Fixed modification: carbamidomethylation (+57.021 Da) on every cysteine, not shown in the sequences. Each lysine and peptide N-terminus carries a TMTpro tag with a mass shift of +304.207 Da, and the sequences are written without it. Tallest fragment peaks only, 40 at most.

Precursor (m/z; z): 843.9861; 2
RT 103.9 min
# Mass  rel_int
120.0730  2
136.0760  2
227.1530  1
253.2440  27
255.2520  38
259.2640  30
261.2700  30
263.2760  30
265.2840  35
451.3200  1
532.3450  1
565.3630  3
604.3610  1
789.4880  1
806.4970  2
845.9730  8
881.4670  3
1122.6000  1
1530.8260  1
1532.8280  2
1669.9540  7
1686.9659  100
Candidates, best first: {"NLSFDQINK": "80%"}
Measured neutral mass: 1685.958 Da
Ions assigned: precursor (1686.9659) | b5 (881.4670) | y2 (565.3630) | y4 (806.4970) | b7 (1122.6000) | b2 (532.3450) | y4-NH3 (789.4880) | y1 (451.3200)

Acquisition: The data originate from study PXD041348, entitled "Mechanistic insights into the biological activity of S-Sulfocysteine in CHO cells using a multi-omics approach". Sample origin: Cricetulus griseus. Experimental condition: run type: fraction series; strain: CHO-K1 GS; material: cells; extract: tryptic peptides, high pH reversed-phase fraction; fraction: fraction 3. Digestion enzyme: trypsin. The instrument was timsTOF Pro.